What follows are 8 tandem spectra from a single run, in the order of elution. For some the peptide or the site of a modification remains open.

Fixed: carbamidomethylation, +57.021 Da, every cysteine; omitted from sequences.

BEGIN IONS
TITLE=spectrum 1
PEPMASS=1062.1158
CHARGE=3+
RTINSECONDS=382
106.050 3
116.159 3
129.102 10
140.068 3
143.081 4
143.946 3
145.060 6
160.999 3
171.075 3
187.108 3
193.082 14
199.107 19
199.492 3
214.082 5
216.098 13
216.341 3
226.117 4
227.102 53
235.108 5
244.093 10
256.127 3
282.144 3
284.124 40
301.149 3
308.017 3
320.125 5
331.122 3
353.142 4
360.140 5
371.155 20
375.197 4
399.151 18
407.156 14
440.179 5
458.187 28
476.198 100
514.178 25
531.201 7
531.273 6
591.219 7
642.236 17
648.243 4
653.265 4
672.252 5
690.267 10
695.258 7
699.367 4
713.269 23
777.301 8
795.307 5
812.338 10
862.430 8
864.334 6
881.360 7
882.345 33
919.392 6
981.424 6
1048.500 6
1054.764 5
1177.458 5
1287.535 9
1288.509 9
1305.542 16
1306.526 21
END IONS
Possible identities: not identified

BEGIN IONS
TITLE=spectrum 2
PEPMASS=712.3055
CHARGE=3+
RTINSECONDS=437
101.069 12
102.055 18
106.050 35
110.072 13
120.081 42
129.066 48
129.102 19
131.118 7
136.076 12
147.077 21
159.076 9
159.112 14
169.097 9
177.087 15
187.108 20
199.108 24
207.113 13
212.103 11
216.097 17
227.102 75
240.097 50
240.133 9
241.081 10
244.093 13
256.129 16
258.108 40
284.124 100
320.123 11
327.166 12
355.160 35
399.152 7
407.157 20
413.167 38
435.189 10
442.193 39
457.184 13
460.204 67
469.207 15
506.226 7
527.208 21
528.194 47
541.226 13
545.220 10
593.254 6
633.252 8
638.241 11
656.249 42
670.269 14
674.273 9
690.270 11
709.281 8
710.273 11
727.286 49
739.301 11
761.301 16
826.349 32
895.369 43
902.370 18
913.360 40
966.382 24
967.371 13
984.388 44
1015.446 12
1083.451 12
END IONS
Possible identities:
1) EQPGEEDQAVSVSFGDPEGAS, 95%
Monoisotopic mass: 2133.8975 Da
Residues the ladder does not order: E1-Q2, G4-E5, D7-Q8, S11-D16, P17-G19
Matched peaks: {"102.055": "a1", "106.050": "y1", "120.081": "imm. F", "159.076": "y2-H2O", "177.087": "y2", "216.097": "y3-H2O", "240.097": "b2-H2O", "241.081": "b2-NH3", "258.108": "b2", "284.124": "internal PGE", "320.123": "internal FGD", "327.166": "a3", "355.160": "b3", "399.152": "internal GDPE", "407.157": "internal SFGD", "413.167": "internal PGEE", "442.193": "y5-H2O", "460.204": "y5", "528.194": "internal PGEED", "541.226": "b5", "656.249": "internal PGEEDQ", "670.269": "b6", "761.301": "y8-H2O", "913.360": "b8", "966.382": "b9-H2O", "967.371": "b9-NH3", "984.388": "b9", "1083.451": "b10"}

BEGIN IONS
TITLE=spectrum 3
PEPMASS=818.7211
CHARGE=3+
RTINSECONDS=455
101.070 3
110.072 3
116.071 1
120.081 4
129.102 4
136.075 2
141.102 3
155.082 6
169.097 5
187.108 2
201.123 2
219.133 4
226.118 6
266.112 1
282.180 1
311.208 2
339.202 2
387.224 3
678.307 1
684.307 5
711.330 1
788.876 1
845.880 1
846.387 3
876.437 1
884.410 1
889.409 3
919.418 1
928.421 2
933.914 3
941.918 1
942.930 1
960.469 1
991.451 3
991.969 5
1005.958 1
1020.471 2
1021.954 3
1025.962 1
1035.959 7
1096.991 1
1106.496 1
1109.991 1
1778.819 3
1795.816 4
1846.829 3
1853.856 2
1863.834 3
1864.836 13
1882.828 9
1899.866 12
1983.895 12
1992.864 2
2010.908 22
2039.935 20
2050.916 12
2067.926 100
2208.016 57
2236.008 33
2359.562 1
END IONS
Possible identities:
1) (+42.01)-MDFSRQSFHRSLSSSSQGPALS, 90%
Monoisotopic mass: 2453.1394 Da
Residues the ladder does not order: M1-S11, L12-S15, P19-A20, L21-S22
Matched peaks: {"101.070": "imm. Q", "110.072": "imm. H", "120.081": "imm. F", "141.102": "internal PA-CO", "155.082": "internal GP", "169.097": "internal PA", "201.123": "y2-H2O", "219.133": "y2", "226.118": "internal GPA", "282.180": "internal PAL", "339.202": "internal GPAL", "387.224": "y4", "711.330": "b11²⁺", "845.880": "b14-H2O²⁺", "846.387": "b14-NH3²⁺", "889.409": "b15-H2O²⁺", "941.918": "b16²⁺", "1005.958": "b17²⁺", "1025.962": "b18-NH3²⁺", "1109.991": "b20-NH3²⁺", "1795.816": "b15", "1864.836": "b16-H2O", "1882.828": "b16", "2010.908": "b17", "2039.935": "a18", "2050.916": "b18-NH3", "2067.926": "b18", "2208.016": "a20", "2236.008": "b20"}

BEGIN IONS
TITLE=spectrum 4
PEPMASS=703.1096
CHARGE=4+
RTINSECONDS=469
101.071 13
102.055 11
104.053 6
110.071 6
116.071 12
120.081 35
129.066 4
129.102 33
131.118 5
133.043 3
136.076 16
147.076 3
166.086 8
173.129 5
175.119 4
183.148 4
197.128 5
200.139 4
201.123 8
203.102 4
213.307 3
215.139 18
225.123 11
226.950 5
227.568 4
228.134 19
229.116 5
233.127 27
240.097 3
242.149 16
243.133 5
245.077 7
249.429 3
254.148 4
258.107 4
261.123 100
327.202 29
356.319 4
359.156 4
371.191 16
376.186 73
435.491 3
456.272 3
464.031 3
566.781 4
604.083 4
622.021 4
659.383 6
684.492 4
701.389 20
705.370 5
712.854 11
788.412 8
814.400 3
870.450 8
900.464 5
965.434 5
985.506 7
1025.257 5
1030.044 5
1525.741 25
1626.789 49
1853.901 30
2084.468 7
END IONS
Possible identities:
1) IQEITEQLDITTSEYEKEKLNER, 90%
Monoisotopic mass: 2808.4029 Da
Residues the ladder does not order: I1-Q2, I4-D9, S13-K17, K19-E22
Matched peaks: {"101.071": "imm. Q", "102.055": "imm. E", "136.076": "imm. Y", "175.119": "y1", "225.123": "b2-NH3", "242.149": "b2", "359.156": "internal TEQ", "371.191": "b3", "659.383": "y5", "712.854": "y11²⁺", "788.412": "y6", "870.450": "y14²⁺", "1525.741": "y12", "1626.789": "y13"}

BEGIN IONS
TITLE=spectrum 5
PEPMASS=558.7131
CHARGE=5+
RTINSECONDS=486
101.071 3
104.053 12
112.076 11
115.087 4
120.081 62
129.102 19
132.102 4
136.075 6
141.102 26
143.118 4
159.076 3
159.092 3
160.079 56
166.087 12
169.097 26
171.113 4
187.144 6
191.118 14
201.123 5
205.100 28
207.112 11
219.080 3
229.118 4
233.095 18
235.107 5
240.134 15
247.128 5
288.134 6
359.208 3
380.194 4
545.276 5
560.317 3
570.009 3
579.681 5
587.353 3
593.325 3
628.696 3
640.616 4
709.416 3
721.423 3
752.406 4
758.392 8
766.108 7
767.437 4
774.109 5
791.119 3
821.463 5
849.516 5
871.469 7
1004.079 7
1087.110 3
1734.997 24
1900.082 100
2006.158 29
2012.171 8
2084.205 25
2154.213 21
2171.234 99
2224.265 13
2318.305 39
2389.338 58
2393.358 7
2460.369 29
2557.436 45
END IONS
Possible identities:
1) MTPAAFSALPRWKQQNIKKEKGLF, 90%
Monoisotopic mass: 2788.5211 Da
Residues the ladder does not order: M1-T2, A8-L9, P10-I17, E20-L23
Matched peaks: {"101.071": "imm. Q", "104.053": "imm. M", "120.081": "imm. F", "141.102": "internal PA-CO", "143.118": "internal GL-CO", "159.076": "internal SA", "159.092": "imm. W", "166.087": "y1", "169.097": "internal PA", "171.113": "internal GL", "205.100": "a2", "207.112": "internal FS-CO", "233.095": "b2", "235.107": "internal FS", "240.134": "internal PAA", "593.325": "y5", "721.423": "y6", "849.516": "y7", "1900.082": "y15", "2084.205": "y17", "2154.213": "y18-NH3", "2171.234": "y18", "2318.305": "y19", "2389.338": "y20", "2460.369": "y21", "2557.436": "y22"}

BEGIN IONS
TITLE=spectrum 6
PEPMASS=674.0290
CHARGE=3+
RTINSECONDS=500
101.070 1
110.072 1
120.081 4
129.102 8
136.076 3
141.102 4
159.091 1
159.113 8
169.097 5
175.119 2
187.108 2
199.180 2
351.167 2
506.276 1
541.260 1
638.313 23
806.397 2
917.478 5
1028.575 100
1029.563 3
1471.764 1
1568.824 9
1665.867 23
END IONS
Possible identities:
1) SVPAPPSQLDPRQVEMIR, 90%
Monoisotopic mass: 2019.0571 Da
Residues the ladder does not order: S1-V2, P3-A4, S7-D10, P11-I17
Matched peaks: {"101.070": "imm. Q", "159.113": "a2", "169.097": "b2-H2O", "175.119": "y1", "187.108": "b2", "506.276": "y8-NH3²⁺", "541.260": "internal PSQLD", "638.313": "internal PPSQLD", "917.478": "y16²⁺", "1028.575": "y8", "1471.764": "y12", "1568.824": "y13", "1665.867": "y14"}

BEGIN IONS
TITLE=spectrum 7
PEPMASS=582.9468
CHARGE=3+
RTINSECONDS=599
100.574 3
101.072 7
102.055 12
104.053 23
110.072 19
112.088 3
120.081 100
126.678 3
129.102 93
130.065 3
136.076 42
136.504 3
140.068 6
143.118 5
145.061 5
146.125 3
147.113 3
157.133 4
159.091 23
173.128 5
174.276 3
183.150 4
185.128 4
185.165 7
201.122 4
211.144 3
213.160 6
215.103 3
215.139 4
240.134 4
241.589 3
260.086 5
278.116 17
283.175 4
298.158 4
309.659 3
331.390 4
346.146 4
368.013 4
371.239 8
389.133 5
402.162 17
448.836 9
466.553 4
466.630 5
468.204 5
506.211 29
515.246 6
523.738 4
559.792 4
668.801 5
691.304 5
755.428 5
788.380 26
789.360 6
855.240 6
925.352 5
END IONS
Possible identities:
1) SGDAAIVDMVPGKPMCV, 90%
Monoisotopic mass: 1745.8150 Da
Residues the ladder does not order: S1-G2, V7-V10, P11-K13, P14-M15, C16-V17
Matched peaks: {"104.053": "imm. M", "145.061": "b2", "260.086": "b3", "278.116": "y2", "283.175": "internal PGK", "346.146": "internal VDM", "389.133": "internal PMC", "402.162": "b5", "506.211": "y4", "515.246": "b6", "788.380": "y7"}

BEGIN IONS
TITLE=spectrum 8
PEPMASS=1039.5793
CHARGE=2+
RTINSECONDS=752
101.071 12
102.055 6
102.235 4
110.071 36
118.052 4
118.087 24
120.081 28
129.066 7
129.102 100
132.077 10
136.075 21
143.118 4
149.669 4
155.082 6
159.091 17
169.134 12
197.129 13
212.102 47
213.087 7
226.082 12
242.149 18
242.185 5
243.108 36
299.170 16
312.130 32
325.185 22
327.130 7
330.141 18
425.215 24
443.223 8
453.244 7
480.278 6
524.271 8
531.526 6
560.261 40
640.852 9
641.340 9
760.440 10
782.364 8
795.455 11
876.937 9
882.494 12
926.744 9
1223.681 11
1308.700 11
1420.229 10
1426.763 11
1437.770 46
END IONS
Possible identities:
1) NQSLLSPLKLEVDPNIQAV, 90%
Monoisotopic mass: 2077.1419 Da
Residues the ladder does not order: N1-Q2, L5-E11, V12-D13, P14-A18
Matched peaks: {"101.071": "imm. Q", "102.055": "imm. E", "118.087": "y1", "226.082": "b2-NH3", "243.108": "b2", "299.170": "y3-H2O", "312.130": "b3-H2O", "325.185": "internal PNI", "327.130": "internal DPN", "330.141": "b3", "425.215": "b4-H2O", "443.223": "b4", "453.244": "internal PNIQ", "1223.681": "b11", "1437.770": "b13"}

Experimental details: Species of origin: Mus musculus. The study asks whether raised plasma GLP-1 and PYY after bariatric surgery come from changes in gut hormone production. Peptides were profiled in stomach, intestinal regions and pancreas of mice after vertical sleeve gastrectomy or sham surgery. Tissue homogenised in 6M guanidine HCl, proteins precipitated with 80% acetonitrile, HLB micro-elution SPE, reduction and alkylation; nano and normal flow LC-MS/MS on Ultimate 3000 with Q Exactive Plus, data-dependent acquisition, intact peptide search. Sample details: extract: 80% acetonitrile supernatant, HLB solid phase extraction, reduced and alkylated peptides. Take into account that no protease digestion was applied to these peptides.